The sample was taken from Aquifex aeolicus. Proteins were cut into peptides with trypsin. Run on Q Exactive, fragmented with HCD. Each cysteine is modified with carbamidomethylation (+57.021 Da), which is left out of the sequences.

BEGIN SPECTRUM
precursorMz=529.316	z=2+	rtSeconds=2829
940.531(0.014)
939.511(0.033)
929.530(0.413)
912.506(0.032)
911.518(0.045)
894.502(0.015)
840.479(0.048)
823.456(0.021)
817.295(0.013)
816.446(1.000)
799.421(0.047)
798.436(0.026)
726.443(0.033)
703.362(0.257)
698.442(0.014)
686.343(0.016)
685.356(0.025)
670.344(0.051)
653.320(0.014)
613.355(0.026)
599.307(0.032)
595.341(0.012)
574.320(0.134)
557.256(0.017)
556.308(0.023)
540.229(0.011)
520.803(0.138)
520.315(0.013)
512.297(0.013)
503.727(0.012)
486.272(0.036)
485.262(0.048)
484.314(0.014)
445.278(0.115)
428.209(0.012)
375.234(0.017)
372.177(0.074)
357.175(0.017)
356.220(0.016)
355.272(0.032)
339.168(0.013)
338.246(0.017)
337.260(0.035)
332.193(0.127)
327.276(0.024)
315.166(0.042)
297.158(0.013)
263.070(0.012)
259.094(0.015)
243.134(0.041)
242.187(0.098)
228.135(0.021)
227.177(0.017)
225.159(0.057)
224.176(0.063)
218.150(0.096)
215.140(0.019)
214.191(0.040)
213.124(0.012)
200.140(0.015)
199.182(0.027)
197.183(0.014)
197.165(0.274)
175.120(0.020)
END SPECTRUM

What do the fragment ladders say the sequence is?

Precursor at m/z 529.316 and 2+, hence neutral mass 1056.617 Da.

y series from the C-terminal end, starting value H2O + H+ (19.018):
y2 218.150: +199.132 = perhaps A + K (order unknown)
y3 332.193: +114.043 = N
y4 445.278: +113.085 = L/I
y5 574.320: +129.042 = E
y6 703.362: +129.042 = E
y7 816.446: +113.084 = L/I
y8 929.530: +113.084 = L/I
From the end of the y ladder to the whole peptide (MH+): 128.09 = K

b ladder as read from the N-terminus, with a proton (1.007) as the base:
b2 242.187: +241.180 = perhaps K + L/I (order unknown)
b3 355.272: +113.085 = L/I
b4 484.314: +129.042 = E
b5 613.355: +129.041 = E
b6 726.443: +113.088 = L/I
b7 840.479: +114.036 = N
b8 911.518: +71.039 = A
From the end of the b ladder to the whole peptide (MH+, less water): 128.10 = K

The peptide matched here is KILEELNAK; its mass is calculated as 1056.618 Da. These steps cannot tell L from I.

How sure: almost certain
Interpreted peaks: internal-IL-CO at 199.182, y2-H2O at 200.140, a2 at 214.191, internal-LE-CO at 215.140, y2 at 218.150, b2-H2O at 224.176, b2-NH3 at 225.159, internal-IL at 227.177, internal-LN at 228.135, b2 at 242.187, internal-LE at 243.134, internal-EE at 259.094, y3-NH3 at 315.166, a3 at 327.276, y3 at 332.193, b3-H2O at 337.260, b3-NH3 at 338.246, internal-ELN-H2O at 339.168, b3 at 355.272, internal-ILE at 356.220, internal-ELN at 357.175, internal-LEE at 372.177, y4 at 445.278, b4 at 484.314, internal-ILEE at 485.262, prec-H2O++ at 520.315, prec-NH3++ at 520.803, y5-H2O at 556.308, y5 at 574.320, b5-H2O at 595.341, b5 at 613.355, y6-H2O at 685.356, a6 at 698.442, y6 at 703.362, b6 at 726.443, y7-H2O at 798.436, y7-NH3 at 799.421, y7 at 816.446, b7-NH3 at 823.456, b7 at 840.479, b8 at 911.518, y8-NH3 at 912.506, y8 at 929.530